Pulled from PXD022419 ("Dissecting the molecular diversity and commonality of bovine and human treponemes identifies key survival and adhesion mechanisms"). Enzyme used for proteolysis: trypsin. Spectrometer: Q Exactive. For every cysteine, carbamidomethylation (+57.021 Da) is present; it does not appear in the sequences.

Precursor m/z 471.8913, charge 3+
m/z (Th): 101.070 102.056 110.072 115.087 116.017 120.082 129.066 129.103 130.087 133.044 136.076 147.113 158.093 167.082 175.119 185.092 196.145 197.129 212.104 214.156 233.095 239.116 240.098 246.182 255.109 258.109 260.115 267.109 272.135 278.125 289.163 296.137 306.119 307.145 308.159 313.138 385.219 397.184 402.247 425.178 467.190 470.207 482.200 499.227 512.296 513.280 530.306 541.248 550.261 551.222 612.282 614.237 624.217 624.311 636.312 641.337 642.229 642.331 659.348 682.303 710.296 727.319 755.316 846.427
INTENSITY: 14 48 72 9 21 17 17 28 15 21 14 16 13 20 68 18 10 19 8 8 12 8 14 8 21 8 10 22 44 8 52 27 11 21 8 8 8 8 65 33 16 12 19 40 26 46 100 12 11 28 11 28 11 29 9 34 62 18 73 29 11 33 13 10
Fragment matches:
Imm-Q: 101.07
Imm-E: 102.06
Imm-H: 110.07
Imm-C(cam): 133.04
y1-NH3: 158.09
y1: 175.12
TH internal: 239.12
EQ-H2O internal: 240.10
EQ internal: 258.11
HE internal: 267.11
y2-NH3: 272.14
b3-H2O: 278.13
y2: 289.16
b3: 296.14
y3-NH3: 385.22
a4: 397.18
y3: 402.25
b4: 425.18
b5: 482.20
y4-H2O: 512.30
y4-NH3: 513.28
y4: 530.31
a6: 614.24
b6-H2O: 624.22
y5-H2O: 641.34
b6: 642.23
y5: 659.35
a7: 727.32
b7: 755.32
Possible identities:
* GTHEGCIEQINR (prob. 0.99)
Modified residues: only the fixed ones; Chemical formula: C56H92N20O21S; Calculated monoisotopic mass: 1412.6467 Da; Explained intensity: 64%; Bond coverage: 9 of 11; Observed mass: 1412.652 Da; Order taken from the database: G1-H3